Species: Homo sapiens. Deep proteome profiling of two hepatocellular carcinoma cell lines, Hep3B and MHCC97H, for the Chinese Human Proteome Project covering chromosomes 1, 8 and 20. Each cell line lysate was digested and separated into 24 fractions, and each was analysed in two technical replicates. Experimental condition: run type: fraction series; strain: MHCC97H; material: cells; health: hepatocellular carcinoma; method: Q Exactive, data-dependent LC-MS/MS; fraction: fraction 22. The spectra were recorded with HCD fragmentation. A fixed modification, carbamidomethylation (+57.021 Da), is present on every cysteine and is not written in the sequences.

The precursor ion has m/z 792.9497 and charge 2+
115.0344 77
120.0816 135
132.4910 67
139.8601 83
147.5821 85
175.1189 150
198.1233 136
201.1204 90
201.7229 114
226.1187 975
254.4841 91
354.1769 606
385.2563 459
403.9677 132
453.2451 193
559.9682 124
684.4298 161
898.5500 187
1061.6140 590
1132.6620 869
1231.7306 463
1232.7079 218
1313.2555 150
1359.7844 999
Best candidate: PQQVAYTLLWPLR
Posterior probability: 0.99
Alternative assignments: none found
Chemical formula: C76H117N19O18
Calculated mass: 1583.8824 Da
Precursor error: +1.5 ppm
Matched intensity: 79%
Bond coverage: 7 of 12
From protein: Tubulin--tyrosine ligase-like protein 12 (TTLL12, Q14166)
Location: 218-230
Neutral mass: 1583.885 Da
Fragment assignments:
* 175.1189 = y1
* 385.2563 = y3
* 898.5500 = y7
* 1061.6140 = y8
* 1132.6620 = y9
* 1231.7306 = y10
* 1359.7844 = y11
* 226.1187 = b2
* 354.1769 = b3
* 453.2451 = b4
* 198.1233 = a2